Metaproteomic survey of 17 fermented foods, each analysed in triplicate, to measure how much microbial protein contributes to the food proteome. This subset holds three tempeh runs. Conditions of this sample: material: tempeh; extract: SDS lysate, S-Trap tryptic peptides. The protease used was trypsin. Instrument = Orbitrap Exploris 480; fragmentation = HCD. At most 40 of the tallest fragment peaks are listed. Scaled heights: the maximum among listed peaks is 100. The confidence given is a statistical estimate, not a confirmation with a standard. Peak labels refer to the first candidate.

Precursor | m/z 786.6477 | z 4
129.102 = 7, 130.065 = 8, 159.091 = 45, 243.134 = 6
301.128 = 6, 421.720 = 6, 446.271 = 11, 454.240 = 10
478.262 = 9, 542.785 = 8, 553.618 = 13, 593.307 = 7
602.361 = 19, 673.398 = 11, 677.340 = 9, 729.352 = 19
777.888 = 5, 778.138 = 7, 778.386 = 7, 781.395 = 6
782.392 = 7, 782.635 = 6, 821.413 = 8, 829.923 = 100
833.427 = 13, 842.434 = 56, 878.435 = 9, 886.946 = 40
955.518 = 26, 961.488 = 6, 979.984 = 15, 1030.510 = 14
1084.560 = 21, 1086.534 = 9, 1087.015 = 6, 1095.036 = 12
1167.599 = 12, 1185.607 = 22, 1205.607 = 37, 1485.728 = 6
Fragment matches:
y4 446.271
y6 +GV 602.361
y7 +A 673.398
y8 +C[Carbamidomethyl] 833.427
y9 +Q 961.488
y11 +PF 1205.607
y14++ +NNK 781.395
y15++ +P 829.923
y15+++ 553.618
y16++ +N 886.946
y17++ +W 979.984
y18++ +T 1030.510
y19++ +E 1095.036
b7 729.352
b8 +L 842.434
b8++ 421.720
b9 +I 955.518
b9++ 478.262
b10 +E 1084.560
b10++ 542.785
b11 +T 1185.607
b11++ 593.307
b13 +WN 1485.728
y15-NH3++ 821.413
y16-NH3++ 878.435
b11-H2O 1167.599
b12-H2O++ 677.340
prec-NH3++++ 782.392
int. IE 243.134
int. WN 301.128
int. PNNK 454.240
imm(W) 159.091
What it could be:
1. RIESEGGLIETWNPNNKPFQC[Carbamidomethyl]AGVALSR, confident, 99%
Mods: carbamidomethylation on C21
Theoretical neutral mass: 3142.5618 Da
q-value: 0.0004
Termini: one end was not made by the enzyme